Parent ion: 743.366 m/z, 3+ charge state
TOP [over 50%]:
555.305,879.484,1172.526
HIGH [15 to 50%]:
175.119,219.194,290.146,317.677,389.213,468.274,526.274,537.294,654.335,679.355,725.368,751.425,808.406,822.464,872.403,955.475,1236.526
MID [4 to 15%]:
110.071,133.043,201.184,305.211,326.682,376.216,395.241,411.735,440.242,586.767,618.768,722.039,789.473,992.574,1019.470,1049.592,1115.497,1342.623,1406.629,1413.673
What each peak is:
  175.119 y1
  290.146 y2
  389.213 y3
  526.274 y4
  654.335 y5
  725.368 y6
  872.403 y7
  1019.470 y8
  1236.526 y10
  618.768 y10^2
  1406.629 y12
  468.274 b1
  555.305 b2
  751.425 b4
  822.464 b5
  879.484 b6
  992.574 b7
  1049.592 b8
  808.406 y7-CH4SO
  955.475 y8-CH4SO
  1115.497 y9-CH4SO
  1172.526 y10-CH4SO
  586.767 y10-CH4SO^2
  1342.623 y12-CH4SO
  1413.673 y13-CH4SO
  537.294 b2-H2O
  722.039 precursor-CH4SO^3
  110.071 imm H
  133.043 imm C(cam)
  305.211 whole tag
Interpretation: (+304.21)-YSPVAGIGC(+57.02)FM(+15.99)AQHVDR
Estimated probability: 0.99
Mods: an iTRAQ 8-plex tag on the N-terminus, carbamidomethylation on C9 and oxidation on M11; Intensity explained: 85%; From protein: Ubiquitin extension protein 3 (UBI3, B7FY02); Residues: 120-136; Taxon: Phaeodactylum tricornutum; Measured neutral mass: 2227.076 Da; Residues whose order the peaks leave open: P3-V4

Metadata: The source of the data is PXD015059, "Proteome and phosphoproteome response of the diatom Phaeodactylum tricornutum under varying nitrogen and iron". The sample comes from Phaeodactylum tricornutum. Recorded for this sample: material: cells. Proteins were proteolysed with trypsin. The mass spectrometer was LTQ Orbitrap Velos.